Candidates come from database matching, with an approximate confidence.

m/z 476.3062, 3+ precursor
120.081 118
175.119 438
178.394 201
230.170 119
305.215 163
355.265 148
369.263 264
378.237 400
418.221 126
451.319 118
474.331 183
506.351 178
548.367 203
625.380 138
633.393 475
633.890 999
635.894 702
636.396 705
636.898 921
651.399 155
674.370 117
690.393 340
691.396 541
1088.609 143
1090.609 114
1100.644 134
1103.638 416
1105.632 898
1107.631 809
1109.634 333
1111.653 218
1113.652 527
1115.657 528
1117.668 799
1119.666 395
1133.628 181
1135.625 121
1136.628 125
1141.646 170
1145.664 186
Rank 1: [+304.2071]-K[+304.2071]PLFASR
Confidence: highly likely, 85%
Modifications: a TMTpro tag on the N-terminus and a TMTpro tag on K1
Chemical formula: C54[13C]14H113N13[15N]4O15
Calculated mass: 1425.8953 Da
Matched intensity: 11%
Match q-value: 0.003
Protein match: Mitochondrial intermembrane space import and assembly protein 40 (MIA40, P36046)
Protein positions: 69-75
Species: Saccharomyces cerevisiae
Residues whose order the peaks leave open: P2-L3, F4-S6
Peak identities: 120.081 = imm. F; 175.119 = y1; 305.215 = whole tag; 369.263 = b1^2+; 474.331 = b3^2+; 690.393 = y6

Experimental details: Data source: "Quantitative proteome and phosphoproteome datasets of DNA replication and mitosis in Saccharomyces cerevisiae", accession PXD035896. Sample: Saccharomyces cerevisiae. The study profiles proteome and phosphoproteome changes during S-phase progression and mitotic arrest in budding yeast. Triplicate cultures were synchronized in G1 with alpha factor and released into fresh medium (harvested at 30 and 40 min, early and late S-phase) or into nocodazole (harvested at 90 min, mitotic arrest). Samples were multiplexed with TMT isobaric tags. Cells harvested by centrifugation, rinsed with 20% TCA, digested, TMT-labelled and multiplexed; proteome and phosphopeptide-enriched fractions analysed on Orbitrap Fusion Lumos and Orbitrap Eclipse. Sample conditions: strain: W303; material: cells; genotype: wild type; medium: YEPD (yeast extract, peptone, glucose); method: TMT isobaric labelling. Peptides were produced with trypsin as the protease. Frag. method: HCD.